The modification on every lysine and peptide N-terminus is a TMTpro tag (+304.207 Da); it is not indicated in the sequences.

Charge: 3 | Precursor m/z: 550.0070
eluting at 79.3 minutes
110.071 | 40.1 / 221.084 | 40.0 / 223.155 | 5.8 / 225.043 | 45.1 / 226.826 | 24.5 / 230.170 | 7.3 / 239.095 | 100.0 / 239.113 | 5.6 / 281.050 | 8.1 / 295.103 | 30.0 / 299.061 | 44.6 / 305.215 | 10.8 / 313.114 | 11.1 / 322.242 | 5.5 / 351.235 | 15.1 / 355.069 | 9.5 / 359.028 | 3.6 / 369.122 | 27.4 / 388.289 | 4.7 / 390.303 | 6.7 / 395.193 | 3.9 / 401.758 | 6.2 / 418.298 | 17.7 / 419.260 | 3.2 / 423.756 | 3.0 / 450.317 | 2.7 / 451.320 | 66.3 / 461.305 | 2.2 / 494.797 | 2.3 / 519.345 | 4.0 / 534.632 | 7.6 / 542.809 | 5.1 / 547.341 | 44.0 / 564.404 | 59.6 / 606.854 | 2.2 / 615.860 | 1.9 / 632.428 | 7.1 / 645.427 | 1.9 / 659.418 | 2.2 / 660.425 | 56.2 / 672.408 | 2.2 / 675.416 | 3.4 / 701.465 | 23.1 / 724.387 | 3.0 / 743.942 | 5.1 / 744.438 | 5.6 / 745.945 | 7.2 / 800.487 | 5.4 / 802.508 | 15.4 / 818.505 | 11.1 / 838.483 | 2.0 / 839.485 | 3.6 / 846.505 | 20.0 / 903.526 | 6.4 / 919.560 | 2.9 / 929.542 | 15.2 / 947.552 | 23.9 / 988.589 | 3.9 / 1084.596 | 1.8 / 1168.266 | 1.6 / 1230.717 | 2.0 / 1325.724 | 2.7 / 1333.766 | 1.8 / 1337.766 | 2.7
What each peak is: 110.071: immonium H, 239.113: internal TH, 305.215: cleaved tag, 351.235: y3^2, 390.303: a1, 401.758: y4^2, 418.298: b1, 451.320: y1, 494.797: y5^2, 519.345: a2, 542.809: b6^2, 547.341: b2, 564.404: y2, 606.854: y7-H2O^2, 615.860: y7^2, 632.428: a3, 660.425: b3, 701.465: y3, 802.508: y4, 818.505: a4, 846.505: b4, 919.560: a5, 929.542: b5-H2O, 947.552: b5, 988.589: y5, 1230.717: y7
Peptide call: IELWTHLK
Confidence: 0.99
Chemical formula: C66[13C]14H128N14[15N]4O18
Mass error: -0.8 ppm
Intensity explained: 51%
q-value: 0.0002
From protein: Lipopolysaccharide biosynthesis protein (rffA, Q6MLY2)
Protein positions: 304-311
Taxon: Bdellovibrio bacteriovorus
Measured neutral mass: 1646.999 Da

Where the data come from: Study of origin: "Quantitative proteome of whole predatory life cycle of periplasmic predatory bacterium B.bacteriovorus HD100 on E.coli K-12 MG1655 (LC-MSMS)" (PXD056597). The sample was obtained from Bdellovibrio bacteriovorus HD100. Recorded for this sample: strain: HD100 and K-12 MG1655; material: cell pellet; genotype: wild type; medium: Ca/HEPES buffer. Protease used: trypsin. Data acquired on Orbitrap Fusion Lumos.